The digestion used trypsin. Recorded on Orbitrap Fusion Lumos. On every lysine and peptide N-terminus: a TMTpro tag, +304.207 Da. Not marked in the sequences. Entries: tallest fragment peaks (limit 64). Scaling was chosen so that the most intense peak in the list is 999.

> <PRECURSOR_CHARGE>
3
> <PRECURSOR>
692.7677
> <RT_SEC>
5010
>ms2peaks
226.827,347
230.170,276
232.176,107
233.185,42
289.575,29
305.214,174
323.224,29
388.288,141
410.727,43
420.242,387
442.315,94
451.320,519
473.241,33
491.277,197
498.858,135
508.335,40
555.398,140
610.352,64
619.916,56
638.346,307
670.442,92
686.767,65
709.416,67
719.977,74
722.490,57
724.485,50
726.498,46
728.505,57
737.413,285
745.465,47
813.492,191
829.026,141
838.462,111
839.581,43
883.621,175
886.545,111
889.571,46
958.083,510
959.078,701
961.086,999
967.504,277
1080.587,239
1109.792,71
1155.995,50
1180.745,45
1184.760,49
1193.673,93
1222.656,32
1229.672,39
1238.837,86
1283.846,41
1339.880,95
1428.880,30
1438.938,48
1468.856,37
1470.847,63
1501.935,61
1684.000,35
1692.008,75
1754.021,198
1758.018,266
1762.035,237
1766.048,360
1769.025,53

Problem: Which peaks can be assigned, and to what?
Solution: 451.32 y1 +K, 883.62 y2 +K, 442.32 y2 2+, 498.86 y3 2+ +L, 1109.79 y4 +L, 555.40 y4 2+, 1238.84 y5 +E, 619.92 y5 2+, 1339.88 y6 +T, 670.44 y6 2+, 1438.94 y7 +V, 719.98 y7 2+, 829.03 y9 2+ +AF, 420.24 b1 +D, 491.28 b2 +A, 638.35 b3 +F, 737.41 b4 +V, 838.46 b5 +T, 967.50 b6 +E, 1080.59 b7 +L, 1193.67 b8 +L, 813.49 b9 2+ +K, 610.35 a3, 709.42 a4, 686.77 precursor-H2O 3+, 305.21 whole tag

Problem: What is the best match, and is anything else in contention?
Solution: DAFVTELLKK, 99%

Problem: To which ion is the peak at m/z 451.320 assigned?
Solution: Ion y1 is the peak at m/z 451.320: the last residue (K), charge 1+.

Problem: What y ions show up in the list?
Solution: y1, y2, y3, y4, y5, y6, y7 and y9.

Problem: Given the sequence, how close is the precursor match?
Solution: The calculated m/z comes out at 692.7677, for an error of 0.0 ppm.